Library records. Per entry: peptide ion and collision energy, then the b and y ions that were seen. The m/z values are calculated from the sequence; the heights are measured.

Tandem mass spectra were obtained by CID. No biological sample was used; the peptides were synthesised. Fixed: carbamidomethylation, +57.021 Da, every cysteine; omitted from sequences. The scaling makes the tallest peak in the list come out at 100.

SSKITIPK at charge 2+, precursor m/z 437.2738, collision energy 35
147.1128 18 y1
175.0713 6 b2
208.6288 4 b4++
244.1656 100 y2
303.1663 10 b3
350.2418 76 y6++
357.2496 12 y3
364.2211 3 b7++
393.7578 31 y7++
416.2504 29 b4
458.2973 32 y4
517.2980 14 b5
571.3813 65 y5
630.3821 79 b6
699.4763 22 y6
727.4349 11 b7

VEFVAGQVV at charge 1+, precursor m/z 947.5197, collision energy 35
376.1867 1 b3
473.2718 4 y5
475.2551 1 b4
546.2922 6 b5
572.3402 3 y6
603.3137 3 b6
719.4086 4 y7
731.3723 28 b7
830.4407 100 b8
848.4512 2 y8

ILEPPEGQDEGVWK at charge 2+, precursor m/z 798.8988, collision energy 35
333.1921 2 y2
356.2180 2 b3
572.7671 3 y10++
618.3246 2 y5
621.2935 100 y11++
685.8148 6 y12++
733.3515 2 y6
918.4316 2 y8
1144.5270 2 y10
1241.5797 12 y11
1264.6056 1 b12
1370.6223 1 y12

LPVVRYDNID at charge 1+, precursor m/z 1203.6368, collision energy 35
565.3820 8 b5
728.4454 4 b6
795.3632 3 y6
843.4723 100 b7
894.4316 3 y7
957.5153 24 b8
993.5000 8 y8
1070.5994 38 b9
1090.5527 3 y9

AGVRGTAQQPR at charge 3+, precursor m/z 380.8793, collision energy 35
129.0659 15 b2
136.5895 4 y2++
175.1190 15 y1
192.6213 2 b4++
200.6188 6 y3++
221.1321 1 b5++
264.6481 22 y4++
272.1717 71 y2
300.1666 18 y5++
307.1745 30 b7++
371.2037 80 b8++
384.2354 1 b4
400.2303 100 y3
435.2330 48 b9++
457.2518 21 y8++
483.7594 9 b10++
506.7859 67 y9++
528.2889 35 y4
535.2967 34 y10++
542.3045 19 b6
599.3260 11 y5
613.3416 29 b7
741.4002 5 b8